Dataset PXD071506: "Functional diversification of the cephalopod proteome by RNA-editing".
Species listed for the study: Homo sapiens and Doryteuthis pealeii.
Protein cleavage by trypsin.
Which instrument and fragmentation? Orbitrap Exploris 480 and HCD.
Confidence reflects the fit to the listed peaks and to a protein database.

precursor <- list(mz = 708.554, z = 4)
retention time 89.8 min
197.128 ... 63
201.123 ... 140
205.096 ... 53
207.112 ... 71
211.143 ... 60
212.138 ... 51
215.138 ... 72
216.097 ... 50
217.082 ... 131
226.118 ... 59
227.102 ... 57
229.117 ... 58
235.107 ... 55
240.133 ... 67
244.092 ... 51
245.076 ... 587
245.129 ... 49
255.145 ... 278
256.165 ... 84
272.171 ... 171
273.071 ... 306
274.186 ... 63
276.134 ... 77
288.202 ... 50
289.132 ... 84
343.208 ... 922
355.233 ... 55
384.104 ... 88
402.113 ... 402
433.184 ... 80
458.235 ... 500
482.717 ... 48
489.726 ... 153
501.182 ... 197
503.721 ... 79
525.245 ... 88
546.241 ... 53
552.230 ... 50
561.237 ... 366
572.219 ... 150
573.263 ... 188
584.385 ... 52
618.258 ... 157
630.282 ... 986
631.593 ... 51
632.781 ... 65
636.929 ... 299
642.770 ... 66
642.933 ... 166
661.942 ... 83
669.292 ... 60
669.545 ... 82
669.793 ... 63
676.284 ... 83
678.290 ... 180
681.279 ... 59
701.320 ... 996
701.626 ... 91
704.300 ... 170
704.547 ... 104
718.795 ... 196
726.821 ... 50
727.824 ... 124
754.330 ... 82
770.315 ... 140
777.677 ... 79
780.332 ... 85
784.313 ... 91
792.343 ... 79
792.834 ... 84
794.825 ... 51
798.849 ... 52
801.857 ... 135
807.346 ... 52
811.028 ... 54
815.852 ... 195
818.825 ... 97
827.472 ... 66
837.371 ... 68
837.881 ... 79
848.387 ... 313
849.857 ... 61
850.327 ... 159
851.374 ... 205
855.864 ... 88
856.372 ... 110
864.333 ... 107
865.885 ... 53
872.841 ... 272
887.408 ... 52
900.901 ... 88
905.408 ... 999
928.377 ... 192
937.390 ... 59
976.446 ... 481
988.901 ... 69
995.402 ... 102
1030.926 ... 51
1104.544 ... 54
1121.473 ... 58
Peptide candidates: {"DDEVAALVIDNGS[+79.9663]GMC[+57.0215]KAGFAGDDAPR": "90%"}
Modified residues: phosphorylation on S13 and carbamidomethylation on C16
Chemical formula: C113H180N33O46PS2
Theoretical neutral mass: 2830.1939 Da
Precursor neutral mass: 2830.187 Da
Stretches of unproven order: D1-S13, G14-C16, P26-R27
Interpreted peaks:
905.408 → y9
701.320 → y7
630.282 → y6
343.208 → y3
245.076 → DE internal
458.235 → y4
976.446 → y10
848.387 → y8
255.145 → y2-NH3
928.377 → b17++
573.263 → y5
272.171 → y2
704.300 → precursor-NH3++++
201.123 → EV-CO internal
217.082 → DE-CO internal
704.547 → precursor-NH3++++ M+1
256.165 → AAL internal
289.132 → C[+57.0215]K internal
276.134 → AGF internal
229.117 → EV internal
355.233 → VAAL internal
1104.544 → y11
205.096 → GF internal
244.092 → AGD internal
726.821 → y14++